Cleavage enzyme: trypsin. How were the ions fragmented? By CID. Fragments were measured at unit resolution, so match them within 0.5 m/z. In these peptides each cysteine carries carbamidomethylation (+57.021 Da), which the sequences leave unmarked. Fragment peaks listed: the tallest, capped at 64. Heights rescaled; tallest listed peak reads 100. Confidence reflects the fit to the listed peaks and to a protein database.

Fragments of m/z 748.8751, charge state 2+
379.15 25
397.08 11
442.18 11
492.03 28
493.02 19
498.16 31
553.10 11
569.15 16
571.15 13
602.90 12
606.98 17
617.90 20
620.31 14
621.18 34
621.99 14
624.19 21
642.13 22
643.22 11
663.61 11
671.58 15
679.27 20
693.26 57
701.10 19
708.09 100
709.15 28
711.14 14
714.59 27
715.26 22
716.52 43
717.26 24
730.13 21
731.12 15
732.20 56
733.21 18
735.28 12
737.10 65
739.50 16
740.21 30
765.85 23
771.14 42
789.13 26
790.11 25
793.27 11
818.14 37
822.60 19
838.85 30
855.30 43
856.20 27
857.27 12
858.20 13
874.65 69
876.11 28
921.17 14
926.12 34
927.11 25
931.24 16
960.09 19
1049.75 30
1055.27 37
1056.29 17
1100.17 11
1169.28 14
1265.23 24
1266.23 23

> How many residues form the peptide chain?
It has 14 residues.

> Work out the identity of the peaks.
379.15	y3 +M(+15.99)GR
492.03	y4 +L
621.18	y5 +E
708.09	y6 +S
855.30	y7 +F
926.12	y8 +A
1055.27	y9 +E
442.18	b5
571.15	b6 +E
642.13	b7 +A
789.13	b8 +F
876.11	b9 +S
1265.23	b12 +ELM(+15.99)
553.10	b6-H2O
624.19	b7-H2O
771.14	b8-H2O
858.20	b9-H2O
621.99	y5 iso1
643.22	b7 iso1
709.15	y6 iso1
856.20	y7 iso1
927.11	y8 iso1
1056.29	y9 iso1
1266.23	b12 iso1

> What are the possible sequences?
GGTLLEAFSELM(+15.99)GR
Assignment confidence: 99%

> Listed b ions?
b5, b6, b7, b8, b9 and b12.